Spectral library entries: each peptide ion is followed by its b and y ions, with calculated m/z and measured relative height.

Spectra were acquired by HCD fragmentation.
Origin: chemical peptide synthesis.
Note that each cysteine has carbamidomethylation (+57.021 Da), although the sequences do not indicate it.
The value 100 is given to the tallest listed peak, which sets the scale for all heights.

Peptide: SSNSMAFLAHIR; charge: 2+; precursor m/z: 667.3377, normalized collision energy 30
175.07 8 b2
175.12 17 y1
288.20 10 y2
289.11 8 b3
376.15 14 b4
414.25 2 y7^2
425.26 20 y3
496.30 38 y4
523.28 6 y9^2
580.31 10 y10^2
609.38 37 y5
623.82 3 y11^2
756.45 78 y6
827.49 100 y7
958.53 51 y8
1045.56 36 y9
1159.60 11 y10

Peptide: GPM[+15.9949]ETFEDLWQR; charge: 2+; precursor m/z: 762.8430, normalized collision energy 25
155.08 12 b2
175.12 22 y1
302.12 14 b3
303.18 29 y2
431.16 32 b4
489.26 44 y3
532.21 33 b5
602.34 30 y4
679.28 11 b6
685.81 14 y10^2
717.37 46 y5
734.33 34 y11^2
808.32 11 b7
846.41 61 y6
923.35 9 b8
993.48 100 y7
1036.43 14 b9
1094.53 79 y8
1222.51 8 b10
1223.57 60 y9
1350.57 6 b11
1370.60 22 y10

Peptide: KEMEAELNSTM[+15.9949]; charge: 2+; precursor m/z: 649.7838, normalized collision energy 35
166.05 100 y1
258.14 5 b2
267.10 38 y2
354.13 8 y3
389.19 6 b3
468.18 3 y4
516.74 1 b9^2
518.23 5 b4
581.26 2 y5
589.27 7 b5
718.31 15 b6
831.39 12 b7
945.43 6 b8
1032.47 2 b9
1133.51 2 b10

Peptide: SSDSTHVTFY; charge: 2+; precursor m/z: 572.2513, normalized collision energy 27
175.07 27 b2
182.08 100 y1
290.10 5 b3
329.15 39 y2
377.13 1 b4
408.18 4 b8^2
430.20 3 y3
481.71 2 b9^2
528.74 2 y9^2
529.27 1 y4
615.24 13 b6
666.32 5 y5
714.31 24 b7
767.37 5 y6
815.35 57 b8
854.40 10 y7
962.42 39 b9
969.43 32 y8
1056.46 5 y9

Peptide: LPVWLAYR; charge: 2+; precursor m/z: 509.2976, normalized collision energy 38
175.12 12 y1
211.14 16 b2
310.21 2 b3
338.18 5 y2
409.22 15 y3
452.76 2 y7^2
496.29 3 b4
522.30 31 y4
708.38 100 y5
807.45 49 y6
904.50 20 y7

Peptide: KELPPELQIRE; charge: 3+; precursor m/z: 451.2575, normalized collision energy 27
148.06 6 y1
234.64 4 b4^2
258.14 2 b2
273.16 4 y4^2
283.17 10 b5^2
304.16 11 y2
329.70 14 y5^2
347.69 6 b6^2
371.23 50 b3
404.23 2 b7^2
417.25 57 y3
442.75 6 y7^2
468.28 79 b4
491.27 19 y8^2
545.30 100 y4
602.86 2 b10^2
658.39 60 y5
694.38 75 b6
787.43 13 y6
807.46 8 b7
884.48 5 y7
935.52 2 b8

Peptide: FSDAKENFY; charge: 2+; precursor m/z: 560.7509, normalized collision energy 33
182.08 100 y1
235.11 42 b2
329.15 28 y2
350.13 24 b3
421.17 15 b4
549.27 9 b5
678.31 26 b6
700.33 27 y5
771.37 26 y6
792.35 70 b7
886.39 57 y7
939.42 19 b8
973.43 52 y8

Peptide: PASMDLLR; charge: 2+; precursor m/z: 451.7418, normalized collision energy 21
169.10 38 b2
175.12 3 y1
256.13 9 b3
288.20 2 y2
387.17 2 b4
401.29 11 y3
502.20 7 b5
516.31 11 y4
615.28 2 b6
647.35 11 y5
728.36 1 b7
734.39 100 y6
805.42 47 y7

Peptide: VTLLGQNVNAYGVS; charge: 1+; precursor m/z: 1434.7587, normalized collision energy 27
314.21 8 b3
425.20 6 y4
427.29 14 b4
484.31 8 b5
610.28 6 y6
612.37 20 b6
726.41 57 b7
825.48 92 b8
939.53 25 b9
1008.47 11 y10
1010.56 100 b10
1121.56 7 y11
1173.63 30 b11
1230.65 24 b12
1329.72 14 b13

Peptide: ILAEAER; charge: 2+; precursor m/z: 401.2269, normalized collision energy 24
175.12 3 y1
227.18 19 b2
298.21 2 b3
344.68 2 y6^2
375.20 7 y3
504.24 10 y4
575.28 100 y5
688.36 23 y6

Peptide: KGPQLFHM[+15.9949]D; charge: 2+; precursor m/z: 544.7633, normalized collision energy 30
186.12 13 b2
281.08 80 y2
404.73 100 b7^2
411.24 2 b4
418.14 45 y3
452.21 45 y7^2
478.24 58 b8^2
480.72 4 y8^2
524.32 13 b5
565.21 25 y4
671.39 42 b6
678.29 15 y5
806.35 3 y6
808.45 72 b7
903.40 16 y7
960.42 40 y8

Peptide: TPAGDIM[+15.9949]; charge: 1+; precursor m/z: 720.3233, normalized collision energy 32
166.05 44 y1
199.11 28 b2
270.14 20 b3
279.14 34 y2
327.17 13 b4
394.16 3 y3
442.19 100 b5
451.19 13 y4
522.22 6 y5
555.28 54 b6
619.28 33 y6

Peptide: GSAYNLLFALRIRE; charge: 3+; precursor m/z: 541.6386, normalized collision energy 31
145.06 9 b2
148.06 5 y1
216.10 4 b3
379.24 3 y6^2
452.77 15 y7^2
509.31 30 y8^2
565.86 32 y9^2
622.88 100 y10^2
704.41 93 y11^2
739.93 63 y12^2